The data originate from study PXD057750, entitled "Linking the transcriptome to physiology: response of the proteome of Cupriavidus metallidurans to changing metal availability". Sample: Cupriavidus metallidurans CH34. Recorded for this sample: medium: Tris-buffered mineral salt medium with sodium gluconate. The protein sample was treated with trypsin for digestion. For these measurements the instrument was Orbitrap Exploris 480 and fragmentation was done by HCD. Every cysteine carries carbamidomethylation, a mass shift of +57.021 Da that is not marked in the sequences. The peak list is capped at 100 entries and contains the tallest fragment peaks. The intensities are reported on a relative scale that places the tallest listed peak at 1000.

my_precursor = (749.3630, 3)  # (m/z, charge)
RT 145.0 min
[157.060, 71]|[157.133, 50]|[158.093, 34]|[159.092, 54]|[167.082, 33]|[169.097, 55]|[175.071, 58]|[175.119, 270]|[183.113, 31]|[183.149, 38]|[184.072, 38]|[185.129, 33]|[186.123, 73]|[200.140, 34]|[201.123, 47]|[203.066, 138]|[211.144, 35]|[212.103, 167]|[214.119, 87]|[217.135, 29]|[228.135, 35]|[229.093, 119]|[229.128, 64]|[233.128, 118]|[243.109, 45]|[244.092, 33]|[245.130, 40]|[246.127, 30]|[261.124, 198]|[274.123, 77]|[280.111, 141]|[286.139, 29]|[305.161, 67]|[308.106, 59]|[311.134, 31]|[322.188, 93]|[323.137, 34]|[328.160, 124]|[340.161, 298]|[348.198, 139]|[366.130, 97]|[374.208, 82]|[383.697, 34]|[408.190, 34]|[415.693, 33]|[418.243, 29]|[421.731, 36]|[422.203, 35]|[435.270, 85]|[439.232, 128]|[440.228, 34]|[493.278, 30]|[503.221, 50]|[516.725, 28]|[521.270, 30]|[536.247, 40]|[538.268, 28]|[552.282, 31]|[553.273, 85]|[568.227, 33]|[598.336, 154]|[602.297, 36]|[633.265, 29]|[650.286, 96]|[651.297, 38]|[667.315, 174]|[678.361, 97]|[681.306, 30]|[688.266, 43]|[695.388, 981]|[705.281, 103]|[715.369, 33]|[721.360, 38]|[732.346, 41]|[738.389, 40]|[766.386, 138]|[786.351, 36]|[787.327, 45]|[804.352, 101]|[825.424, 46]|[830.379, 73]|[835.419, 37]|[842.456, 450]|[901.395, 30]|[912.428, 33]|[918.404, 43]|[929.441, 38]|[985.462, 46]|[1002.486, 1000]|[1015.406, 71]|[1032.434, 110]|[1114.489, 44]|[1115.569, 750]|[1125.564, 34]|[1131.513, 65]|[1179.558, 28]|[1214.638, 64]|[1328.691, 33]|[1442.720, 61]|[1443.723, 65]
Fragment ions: 158.093 -> y1-17; 175.071 -> a2; 175.119 -> y1; 186.123 -> VN-28 internal; 200.140 -> QV-28 internal; 203.066 -> b2; 212.103 -> PN internal; 214.119 -> VN internal; 217.135 -> FP-28 internal; 228.135 -> QV internal; 229.093 -> NN internal; 233.128 -> YP-28 internal; 243.109 -> NQ internal; 245.130 -> FP internal; 246.127 -> LC-28 internal; 261.124 -> YP internal; 274.123 -> LC internal; 280.111 -> CF-28 internal; 305.161 -> y2-17; 308.106 -> CF internal; 322.188 -> y2; 328.160 -> VNN internal; 340.161 -> PNQ internal; 348.198 -> y5^2+; 366.130 -> b3; 374.208 -> PYI internal; 408.190 -> FPY internal; 418.243 -> y3-17; 421.731 -> y6^2+; 435.270 -> y3; 439.232 -> PNQV internal; 503.221 -> YPNQ internal; 553.273 -> PNQVN internal; 598.336 -> y4; 667.315 -> PNQVNN internal; 678.361 -> y5-17; 695.388 -> y5; 705.281 -> b6; 787.327 -> b7-17; 804.352 -> b7; 825.424 -> y6-17; 842.456 -> y6; 985.462 -> y7-17; 1002.486 -> y7; 1015.406 -> b9-17; 1032.434 -> b9; 1114.489 -> b10-17; 1115.569 -> y8; 1131.513 -> b10; 1214.638 -> y9; 1328.691 -> y10; 1442.720 -> y11; 1443.723 -> y11 13C
Potential peptides: {"SDYPNQVNNVLCFPYIFR": "99%"}
Mods: only the fixed ones
Precursor error: +2.0 ppm
Share of listed intensity explained: 80%
Bond coverage: 14 of 17
Protein: NADP-dependent fused malic enzyme oxidoreductase phosphotransacetylase (maeB, Q1LQ12)
Protein positions: 327-344
Measured neutral mass: 2245.067 Da
Stretches of unproven order: S1-D2, P4-Q6